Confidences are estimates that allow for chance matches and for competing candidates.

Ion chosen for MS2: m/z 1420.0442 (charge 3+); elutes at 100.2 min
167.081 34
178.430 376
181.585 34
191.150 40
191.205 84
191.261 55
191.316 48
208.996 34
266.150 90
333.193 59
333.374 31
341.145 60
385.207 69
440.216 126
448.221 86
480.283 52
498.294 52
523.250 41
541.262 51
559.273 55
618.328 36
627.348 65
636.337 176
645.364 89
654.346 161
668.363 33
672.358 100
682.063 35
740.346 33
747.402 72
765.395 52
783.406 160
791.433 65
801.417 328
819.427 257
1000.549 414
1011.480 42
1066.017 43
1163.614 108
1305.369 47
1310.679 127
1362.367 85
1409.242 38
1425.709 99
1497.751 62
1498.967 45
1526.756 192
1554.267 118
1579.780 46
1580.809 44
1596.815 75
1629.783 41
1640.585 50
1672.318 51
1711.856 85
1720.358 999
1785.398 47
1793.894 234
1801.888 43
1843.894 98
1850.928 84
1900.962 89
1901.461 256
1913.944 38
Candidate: SSPSVTLFPPSSEELETNKATLVCTITDFYPGVVTVDWK - highly likely, 90%
Modifications: none
Formula: C193H297N43O63S
Precursor neutral mass: 4257.111 Da
Annotated peaks: y2 = 333.19; y3 = 448.22; y6 = 747.40; y9 = 1000.55; y10 = 1163.61; y11 = 1310.68; y12 = 1425.71; y13 = 1526.76; y16 = 1843.89; y28(2+) = 1579.78; y31(2+) = 1720.36; y32(2+) = 1793.89; y34(2+) = 1900.96; b6 = 559.27; b7 = 672.36; b8 = 819.43; b30(2+) = 1629.78; y31-NH3(2+) = 1711.86; b4-H2O = 341.15; b5-H2O = 440.22; b6-H2O = 541.26; b7-H2O = 654.35; b8-H2O = 801.42; a8 = 791.43; internal PSVT = 385.21; internal PSVTL = 498.29; internal PSVTLF = 645.36; y34(2+) iso1 = 1901.46

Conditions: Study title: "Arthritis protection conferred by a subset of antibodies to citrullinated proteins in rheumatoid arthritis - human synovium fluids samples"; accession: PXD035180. Derived from Homo sapiens. The digest was prepared with trypsin. Recorded with HCD fragmentation (instrument: Orbitrap Fusion Lumos).